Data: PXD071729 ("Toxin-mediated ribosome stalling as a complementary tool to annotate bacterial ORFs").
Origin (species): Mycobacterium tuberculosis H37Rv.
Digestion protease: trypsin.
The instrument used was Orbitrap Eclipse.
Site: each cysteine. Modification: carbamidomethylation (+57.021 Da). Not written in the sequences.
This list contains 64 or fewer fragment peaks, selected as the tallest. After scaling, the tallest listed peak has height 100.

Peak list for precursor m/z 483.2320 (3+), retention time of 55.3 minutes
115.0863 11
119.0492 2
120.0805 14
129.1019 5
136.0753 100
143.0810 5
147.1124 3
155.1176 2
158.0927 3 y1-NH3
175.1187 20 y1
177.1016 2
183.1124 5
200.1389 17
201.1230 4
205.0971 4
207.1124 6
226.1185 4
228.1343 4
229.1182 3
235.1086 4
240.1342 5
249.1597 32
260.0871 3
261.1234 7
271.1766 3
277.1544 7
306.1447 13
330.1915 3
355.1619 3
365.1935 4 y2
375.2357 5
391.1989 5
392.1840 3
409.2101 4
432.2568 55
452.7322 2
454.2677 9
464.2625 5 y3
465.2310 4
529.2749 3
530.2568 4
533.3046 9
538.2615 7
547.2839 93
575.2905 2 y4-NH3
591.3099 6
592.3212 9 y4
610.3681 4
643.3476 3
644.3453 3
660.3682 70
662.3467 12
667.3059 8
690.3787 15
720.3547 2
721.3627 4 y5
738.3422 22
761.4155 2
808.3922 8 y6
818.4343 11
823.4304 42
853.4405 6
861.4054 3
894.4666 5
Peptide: EGVEPQSEQVW(kyn)R 0.40
Observed mass: 1446.674 Da